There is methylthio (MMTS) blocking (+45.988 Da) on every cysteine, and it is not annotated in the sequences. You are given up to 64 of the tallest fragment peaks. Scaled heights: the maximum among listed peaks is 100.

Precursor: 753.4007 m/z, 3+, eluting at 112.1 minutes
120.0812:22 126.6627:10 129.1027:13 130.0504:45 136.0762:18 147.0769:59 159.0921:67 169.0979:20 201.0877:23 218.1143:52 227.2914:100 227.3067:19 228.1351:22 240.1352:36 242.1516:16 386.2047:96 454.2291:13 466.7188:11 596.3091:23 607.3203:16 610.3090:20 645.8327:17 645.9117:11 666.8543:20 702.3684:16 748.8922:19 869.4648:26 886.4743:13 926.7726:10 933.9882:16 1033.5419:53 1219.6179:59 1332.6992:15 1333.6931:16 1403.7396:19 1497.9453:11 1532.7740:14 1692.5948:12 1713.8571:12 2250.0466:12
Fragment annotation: y1 = 147.08, y2 = 218.11, y4 = 386.20, b2 = 242.15, b5 = 607.32, b9 = 1033.54, b10 = 1219.62, b10^2 = 610.31, b11 = 1332.70, b11^2 = 666.85, b12 = 1403.74, b12^2 = 702.37, b13 = 1532.77, y1-NH3 = 130.05, y2-NH3 = 201.09, y6-NH3 = 596.31, b8-H2O = 886.47, int PA = 169.10, int QV = 228.14, int PAA = 240.14, imm(W) = 159.09, b11+i = 1333.69
Proposed peptides:
#1 LQVEHPVTEWIAEINLPAAQ 99%
PTMs: none
Formula: C103H160N26O31
Monoisotopic mass: 2257.1743 Da
Intensity explained: 67%
Backbone bonds with an ion: 10 of 19
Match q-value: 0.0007
Peptide ends: one end was not made by the enzyme
Residues the ladder does not order: L1-Q2, V3-H5, P6-E9, I14-L16, P17-A18

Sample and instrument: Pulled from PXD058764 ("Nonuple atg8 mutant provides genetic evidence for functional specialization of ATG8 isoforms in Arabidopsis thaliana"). The specimen is from Arabidopsis thaliana. Experimental condition: strain: Col-0; material: seedlings, 7-day-old; extract: streptavidin pull-down of biotinylated proteins, on-bead trypsin digest. Proteolytic enzyme: trypsin. Acquired on Orbitrap Exploris 480 with HCD.